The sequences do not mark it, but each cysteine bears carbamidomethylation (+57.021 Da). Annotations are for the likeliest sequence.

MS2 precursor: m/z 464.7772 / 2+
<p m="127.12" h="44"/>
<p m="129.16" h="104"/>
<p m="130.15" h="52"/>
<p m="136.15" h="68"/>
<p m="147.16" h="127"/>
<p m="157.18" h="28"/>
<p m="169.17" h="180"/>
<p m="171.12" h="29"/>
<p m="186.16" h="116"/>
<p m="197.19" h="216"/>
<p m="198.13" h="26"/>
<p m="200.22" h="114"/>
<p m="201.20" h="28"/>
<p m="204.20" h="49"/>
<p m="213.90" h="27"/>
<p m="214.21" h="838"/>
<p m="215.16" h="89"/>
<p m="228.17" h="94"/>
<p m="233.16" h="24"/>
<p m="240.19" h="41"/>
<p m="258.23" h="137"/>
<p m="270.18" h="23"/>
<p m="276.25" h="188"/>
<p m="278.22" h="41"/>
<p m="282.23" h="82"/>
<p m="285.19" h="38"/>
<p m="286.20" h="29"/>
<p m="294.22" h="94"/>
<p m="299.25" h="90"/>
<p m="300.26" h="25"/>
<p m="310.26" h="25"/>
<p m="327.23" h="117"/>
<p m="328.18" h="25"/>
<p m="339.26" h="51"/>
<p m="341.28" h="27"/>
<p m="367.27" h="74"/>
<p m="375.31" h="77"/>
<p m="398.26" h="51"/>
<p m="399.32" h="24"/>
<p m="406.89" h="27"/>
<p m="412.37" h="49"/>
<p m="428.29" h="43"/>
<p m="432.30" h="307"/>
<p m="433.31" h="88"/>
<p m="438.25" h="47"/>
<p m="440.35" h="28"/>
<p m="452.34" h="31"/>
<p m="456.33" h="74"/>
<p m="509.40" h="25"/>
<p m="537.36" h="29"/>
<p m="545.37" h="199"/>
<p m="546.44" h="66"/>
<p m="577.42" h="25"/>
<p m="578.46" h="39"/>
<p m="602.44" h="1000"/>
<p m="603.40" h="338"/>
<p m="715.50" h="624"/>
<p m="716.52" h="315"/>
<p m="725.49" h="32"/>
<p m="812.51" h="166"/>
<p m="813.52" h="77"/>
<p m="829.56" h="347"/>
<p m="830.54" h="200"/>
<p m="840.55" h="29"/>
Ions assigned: 129.16 y1-H2O | 147.16 y1 | 186.16 a2 | 197.19 b2-NH3 | 214.21 b2 | 258.23 y2-H2O | 276.25 y2 | 299.25 a3 | 310.26 b3-NH3 | 327.23 b3 | 367.27 b4-NH3 | 375.31 y3 | 432.30 y4 | 433.31 y4 13C | 537.36 b6-NH3 | 545.37 y5 | 546.44 y5 13C | 602.44 y6 | 603.40 y6 13C | 715.50 y7 | 716.52 y7 13C | 812.51 y8-NH3 | 813.52 y8-NH3 13C | 829.56 y8 | 830.54 y8 13C
Matches: {"VNIGLGVEK": "very strong"}
Formula: C41H73N11O13; Calculated monoisotopic mass: 927.5389 Da; Mass error: +1.0 ppm; Explained intensity: 76%; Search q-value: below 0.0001; From protein: Geranylgeranyl reductase (Nmar_1514, A9A4V6); Protein positions: 240-248; Protein's organism: Nitrosopumilus maritimus

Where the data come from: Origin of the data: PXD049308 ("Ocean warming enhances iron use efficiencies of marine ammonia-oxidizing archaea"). organism=Nitrosopumilus maritimus SCM1. Enzyme used for proteolysis: trypsin. Run on Orbitrap Fusion. Fragment masses are of low resolution, good to about 0.5 m/z.